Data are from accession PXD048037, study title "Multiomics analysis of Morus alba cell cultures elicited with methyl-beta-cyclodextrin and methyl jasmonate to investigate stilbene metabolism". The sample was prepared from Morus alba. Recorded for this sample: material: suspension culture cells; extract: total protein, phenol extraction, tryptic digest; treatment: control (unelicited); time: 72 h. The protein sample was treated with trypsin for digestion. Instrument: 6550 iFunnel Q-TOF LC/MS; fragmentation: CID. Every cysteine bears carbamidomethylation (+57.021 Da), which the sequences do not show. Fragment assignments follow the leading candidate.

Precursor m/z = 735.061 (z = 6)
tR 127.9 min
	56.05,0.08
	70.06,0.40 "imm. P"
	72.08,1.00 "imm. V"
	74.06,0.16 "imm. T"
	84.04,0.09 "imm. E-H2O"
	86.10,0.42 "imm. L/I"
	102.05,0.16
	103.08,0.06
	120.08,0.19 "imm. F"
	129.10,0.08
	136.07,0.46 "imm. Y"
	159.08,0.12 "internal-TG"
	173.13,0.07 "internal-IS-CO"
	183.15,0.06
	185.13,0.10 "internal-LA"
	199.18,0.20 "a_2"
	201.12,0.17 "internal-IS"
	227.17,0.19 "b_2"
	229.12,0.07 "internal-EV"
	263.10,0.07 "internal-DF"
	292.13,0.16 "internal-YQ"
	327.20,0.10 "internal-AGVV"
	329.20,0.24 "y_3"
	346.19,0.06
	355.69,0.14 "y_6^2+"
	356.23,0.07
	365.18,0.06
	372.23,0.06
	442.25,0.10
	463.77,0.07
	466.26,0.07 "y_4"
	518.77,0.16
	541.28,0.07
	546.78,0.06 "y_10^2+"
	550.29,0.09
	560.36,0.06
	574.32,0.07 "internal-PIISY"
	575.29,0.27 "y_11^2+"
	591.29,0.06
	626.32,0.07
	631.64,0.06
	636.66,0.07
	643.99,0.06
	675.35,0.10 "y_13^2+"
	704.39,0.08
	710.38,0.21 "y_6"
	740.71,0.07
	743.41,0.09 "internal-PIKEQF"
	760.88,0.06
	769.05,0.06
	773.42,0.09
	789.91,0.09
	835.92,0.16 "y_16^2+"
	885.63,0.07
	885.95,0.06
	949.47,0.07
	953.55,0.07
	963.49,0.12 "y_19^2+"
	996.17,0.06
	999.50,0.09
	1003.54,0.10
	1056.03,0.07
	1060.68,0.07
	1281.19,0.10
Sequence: LLEPIKEQFPIISYADFYQLAGVVAVEVTGGPEVPFHPGR, carrying a sodium ion in place of a proton (+21.982 Da) at an undetermined site
P(correct): 0.40
Lower-ranked matches: nothing close
Observed mass: 4404.322 Da